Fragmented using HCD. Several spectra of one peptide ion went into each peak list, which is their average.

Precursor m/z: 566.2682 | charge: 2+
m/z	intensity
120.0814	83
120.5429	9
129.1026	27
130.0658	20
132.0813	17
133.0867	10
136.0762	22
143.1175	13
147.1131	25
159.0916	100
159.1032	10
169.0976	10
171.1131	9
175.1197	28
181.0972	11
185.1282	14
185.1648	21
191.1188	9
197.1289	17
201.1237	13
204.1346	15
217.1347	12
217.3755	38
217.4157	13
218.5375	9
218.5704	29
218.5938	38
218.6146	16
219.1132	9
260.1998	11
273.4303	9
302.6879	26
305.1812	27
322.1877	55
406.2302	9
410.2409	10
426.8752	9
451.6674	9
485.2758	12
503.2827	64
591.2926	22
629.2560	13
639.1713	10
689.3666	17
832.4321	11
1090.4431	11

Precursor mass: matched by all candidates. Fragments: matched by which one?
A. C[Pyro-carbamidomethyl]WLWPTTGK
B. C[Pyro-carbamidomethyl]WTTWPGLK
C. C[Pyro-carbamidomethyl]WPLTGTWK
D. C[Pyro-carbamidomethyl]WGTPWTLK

A, sequence C[Pyro-carbamidomethyl]WLWPTTGK.

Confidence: secure, 99%
What each peak is:
m/z 147.1131: y1
m/z 204.1346: y2
m/z 305.1812: y3
m/z 406.2302: y4
m/z 503.2827: y5
m/z 689.3666: y6
m/z 629.2560: b4
m/z 129.1026: y1-H2O
m/z 485.2758: y5-H2O
m/z 159.0916: W immonium